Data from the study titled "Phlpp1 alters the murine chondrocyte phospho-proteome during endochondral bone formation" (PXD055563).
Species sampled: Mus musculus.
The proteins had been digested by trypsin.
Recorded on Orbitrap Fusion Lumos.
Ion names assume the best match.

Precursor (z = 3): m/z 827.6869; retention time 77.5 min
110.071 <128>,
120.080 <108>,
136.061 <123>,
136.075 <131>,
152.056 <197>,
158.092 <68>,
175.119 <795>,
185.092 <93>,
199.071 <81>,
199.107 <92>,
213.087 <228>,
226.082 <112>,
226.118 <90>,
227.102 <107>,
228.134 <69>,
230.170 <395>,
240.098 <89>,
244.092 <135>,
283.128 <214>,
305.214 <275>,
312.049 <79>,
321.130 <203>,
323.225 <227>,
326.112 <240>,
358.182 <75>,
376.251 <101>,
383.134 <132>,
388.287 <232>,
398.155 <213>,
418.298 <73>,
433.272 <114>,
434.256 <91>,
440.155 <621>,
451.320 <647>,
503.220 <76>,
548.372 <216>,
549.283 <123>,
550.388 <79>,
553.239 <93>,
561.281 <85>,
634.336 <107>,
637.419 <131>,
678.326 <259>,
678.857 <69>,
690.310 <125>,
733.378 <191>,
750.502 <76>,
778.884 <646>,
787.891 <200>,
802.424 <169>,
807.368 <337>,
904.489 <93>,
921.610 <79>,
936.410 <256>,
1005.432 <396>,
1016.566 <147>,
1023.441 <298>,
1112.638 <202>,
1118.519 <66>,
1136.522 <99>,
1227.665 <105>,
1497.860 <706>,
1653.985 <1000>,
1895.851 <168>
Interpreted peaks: 175.119 [y1 +R] | 326.112 [y2 +C(triox)] | 383.134 [y3 +G] | 440.155 [y4 +G] | 553.239 [y5 +I] | 434.256 [b1 +(tmtpro)-E] | 549.283 [b2 +D] | 678.326 [b3 +E] | 807.368 [b4 +E] | 936.410 [b5 +E] | 1023.441 [b6 +S] | 1136.522 [b7 +L] | 158.092 [y1-NH3] | 1005.432 [b6-H2O] | 1118.519 [b7-H2O] | 228.134 [internal IGG] | 136.075 [Y immonium] | 305.214 [tag ion]
Peptide: (tmtpro)-EDEEESLNEVGYDDIGGC(triox)R
Confidence in the match: probable
Calculated monoisotopic mass: 2480.0458 Da
Precursor mass error: -2.8 ppm
Protein match: Transitional endoplasmic reticulum ATPase (Vcp, Q01853)
Location: 192-210
Species: Mus musculus
Residues whose order the peaks leave open: N8-D14